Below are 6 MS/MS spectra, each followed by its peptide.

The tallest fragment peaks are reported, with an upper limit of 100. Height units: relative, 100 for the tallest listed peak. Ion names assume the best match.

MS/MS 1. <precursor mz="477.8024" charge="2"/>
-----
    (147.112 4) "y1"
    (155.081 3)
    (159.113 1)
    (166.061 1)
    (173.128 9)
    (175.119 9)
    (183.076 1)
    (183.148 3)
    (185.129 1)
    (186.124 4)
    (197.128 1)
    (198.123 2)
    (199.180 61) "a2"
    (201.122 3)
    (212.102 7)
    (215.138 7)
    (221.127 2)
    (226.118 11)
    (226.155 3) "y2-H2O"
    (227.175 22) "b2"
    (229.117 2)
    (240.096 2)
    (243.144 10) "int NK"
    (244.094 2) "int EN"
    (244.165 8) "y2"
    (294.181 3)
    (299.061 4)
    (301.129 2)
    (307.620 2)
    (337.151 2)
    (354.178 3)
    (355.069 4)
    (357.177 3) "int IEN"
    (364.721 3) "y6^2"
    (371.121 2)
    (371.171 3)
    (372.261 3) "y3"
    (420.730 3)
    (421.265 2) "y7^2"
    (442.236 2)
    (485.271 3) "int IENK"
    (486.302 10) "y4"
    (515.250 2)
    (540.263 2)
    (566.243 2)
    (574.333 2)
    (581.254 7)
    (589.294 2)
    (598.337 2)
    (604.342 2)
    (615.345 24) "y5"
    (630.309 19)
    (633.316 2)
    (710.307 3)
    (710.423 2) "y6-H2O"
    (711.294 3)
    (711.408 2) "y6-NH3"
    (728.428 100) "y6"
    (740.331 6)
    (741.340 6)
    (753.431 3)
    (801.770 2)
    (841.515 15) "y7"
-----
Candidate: IIIENKPK (prob. 99%)

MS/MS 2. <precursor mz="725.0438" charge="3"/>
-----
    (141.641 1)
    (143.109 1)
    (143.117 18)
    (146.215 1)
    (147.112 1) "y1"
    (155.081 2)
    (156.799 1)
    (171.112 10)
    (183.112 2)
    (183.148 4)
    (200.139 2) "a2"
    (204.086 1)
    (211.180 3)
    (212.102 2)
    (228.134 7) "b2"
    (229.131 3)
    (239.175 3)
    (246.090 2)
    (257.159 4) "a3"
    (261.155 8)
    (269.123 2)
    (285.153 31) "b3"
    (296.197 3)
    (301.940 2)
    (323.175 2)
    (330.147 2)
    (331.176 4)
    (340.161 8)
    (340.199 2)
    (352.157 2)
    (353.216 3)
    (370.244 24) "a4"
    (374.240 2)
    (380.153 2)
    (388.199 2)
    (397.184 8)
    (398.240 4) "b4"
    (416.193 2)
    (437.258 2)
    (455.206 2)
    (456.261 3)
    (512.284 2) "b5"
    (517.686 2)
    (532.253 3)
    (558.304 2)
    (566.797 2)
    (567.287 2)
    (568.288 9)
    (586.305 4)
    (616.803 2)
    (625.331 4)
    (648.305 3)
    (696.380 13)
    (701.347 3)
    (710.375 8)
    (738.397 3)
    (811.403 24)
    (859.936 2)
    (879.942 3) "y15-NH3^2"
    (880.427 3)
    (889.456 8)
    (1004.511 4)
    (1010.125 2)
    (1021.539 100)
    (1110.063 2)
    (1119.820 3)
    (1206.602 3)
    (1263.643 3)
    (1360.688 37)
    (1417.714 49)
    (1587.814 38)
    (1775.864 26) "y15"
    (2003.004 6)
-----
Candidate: LNGLNEEIARVELECETIK (prob. 90%)

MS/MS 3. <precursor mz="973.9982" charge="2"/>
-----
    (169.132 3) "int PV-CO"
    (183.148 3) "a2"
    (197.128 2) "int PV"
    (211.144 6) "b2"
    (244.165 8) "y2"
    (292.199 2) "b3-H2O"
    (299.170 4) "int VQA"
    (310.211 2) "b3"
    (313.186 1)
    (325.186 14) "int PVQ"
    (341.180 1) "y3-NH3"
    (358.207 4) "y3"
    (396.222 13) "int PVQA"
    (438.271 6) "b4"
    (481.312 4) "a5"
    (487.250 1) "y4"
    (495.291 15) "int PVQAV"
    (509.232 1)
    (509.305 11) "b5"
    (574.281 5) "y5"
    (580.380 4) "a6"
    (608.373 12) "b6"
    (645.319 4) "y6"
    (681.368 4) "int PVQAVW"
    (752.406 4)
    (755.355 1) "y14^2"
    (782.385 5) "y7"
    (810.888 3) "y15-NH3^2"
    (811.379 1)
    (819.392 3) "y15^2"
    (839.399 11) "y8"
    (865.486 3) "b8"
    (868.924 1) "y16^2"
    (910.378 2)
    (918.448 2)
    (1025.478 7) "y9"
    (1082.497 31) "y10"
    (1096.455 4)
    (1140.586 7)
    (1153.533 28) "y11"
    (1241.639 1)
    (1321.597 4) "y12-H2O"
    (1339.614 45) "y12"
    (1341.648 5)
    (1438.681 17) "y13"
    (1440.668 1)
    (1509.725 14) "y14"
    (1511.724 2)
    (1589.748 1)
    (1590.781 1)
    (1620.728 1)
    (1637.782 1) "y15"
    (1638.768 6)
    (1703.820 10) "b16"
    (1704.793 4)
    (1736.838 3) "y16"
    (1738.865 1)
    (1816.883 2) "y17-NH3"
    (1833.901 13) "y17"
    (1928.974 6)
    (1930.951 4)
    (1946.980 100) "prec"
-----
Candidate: IPVQAVWAGWGHASENPK (prob. 99%)

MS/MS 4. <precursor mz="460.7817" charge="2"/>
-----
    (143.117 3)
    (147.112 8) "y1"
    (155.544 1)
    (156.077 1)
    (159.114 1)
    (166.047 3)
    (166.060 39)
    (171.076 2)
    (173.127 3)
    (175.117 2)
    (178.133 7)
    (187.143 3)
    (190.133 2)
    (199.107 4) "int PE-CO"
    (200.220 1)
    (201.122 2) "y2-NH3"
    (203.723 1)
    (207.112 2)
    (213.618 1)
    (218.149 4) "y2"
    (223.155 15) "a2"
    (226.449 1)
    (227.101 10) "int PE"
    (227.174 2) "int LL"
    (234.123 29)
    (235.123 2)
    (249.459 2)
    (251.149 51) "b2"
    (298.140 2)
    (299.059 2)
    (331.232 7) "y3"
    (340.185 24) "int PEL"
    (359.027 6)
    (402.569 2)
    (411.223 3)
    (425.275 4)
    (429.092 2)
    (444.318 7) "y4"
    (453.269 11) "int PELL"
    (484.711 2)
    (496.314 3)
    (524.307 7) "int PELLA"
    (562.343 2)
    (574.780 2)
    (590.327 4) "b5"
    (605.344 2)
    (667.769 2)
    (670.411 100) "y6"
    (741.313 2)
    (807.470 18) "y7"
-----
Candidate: IHPELLAK (prob. 99%)

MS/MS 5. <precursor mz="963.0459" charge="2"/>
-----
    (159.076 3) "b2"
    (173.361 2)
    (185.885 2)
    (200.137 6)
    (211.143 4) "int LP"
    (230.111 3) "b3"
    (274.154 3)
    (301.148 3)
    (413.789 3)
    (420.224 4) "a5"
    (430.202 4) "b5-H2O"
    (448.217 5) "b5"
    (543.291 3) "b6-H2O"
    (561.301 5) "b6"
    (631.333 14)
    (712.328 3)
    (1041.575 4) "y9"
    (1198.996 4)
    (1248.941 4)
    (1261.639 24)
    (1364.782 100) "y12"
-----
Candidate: TGAFALPILNALLETPQR (prob. 90%)

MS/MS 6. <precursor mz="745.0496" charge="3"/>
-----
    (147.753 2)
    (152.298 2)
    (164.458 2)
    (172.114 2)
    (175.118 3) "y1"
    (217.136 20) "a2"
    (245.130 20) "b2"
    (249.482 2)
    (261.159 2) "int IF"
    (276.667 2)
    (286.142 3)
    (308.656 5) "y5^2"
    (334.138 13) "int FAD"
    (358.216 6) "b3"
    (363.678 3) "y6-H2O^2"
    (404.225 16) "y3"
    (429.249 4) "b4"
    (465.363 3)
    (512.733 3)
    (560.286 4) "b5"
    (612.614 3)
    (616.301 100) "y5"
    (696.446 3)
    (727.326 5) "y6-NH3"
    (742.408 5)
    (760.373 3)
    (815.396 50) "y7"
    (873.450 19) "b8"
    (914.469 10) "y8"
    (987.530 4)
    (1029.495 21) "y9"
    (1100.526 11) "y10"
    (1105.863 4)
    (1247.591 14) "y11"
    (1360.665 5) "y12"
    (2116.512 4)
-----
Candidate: MLIAMVDVIFADVAQPDQTR (prob. 99%)

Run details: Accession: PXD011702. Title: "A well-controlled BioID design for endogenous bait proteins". Organism: Homo sapiens. The study develops a BioID proximity-labelling design for endogenous p53 in which a T2A-BirA* module is knocked into the TP53 locus and a base editor converts T2A cleavage into a p53-BirA* fusion, giving isogenic control and bait populations. Endogenous-design samples are compared with forced overexpression of p53-BirA* and parental controls by label-free quantification after doxorubicin treatment, in biological triplicate. Protease: trypsin. Spectrometer: Q Exactive. The peak lists were processed by MaxQuant, which moves fragments of known charge to their 1+ m/z.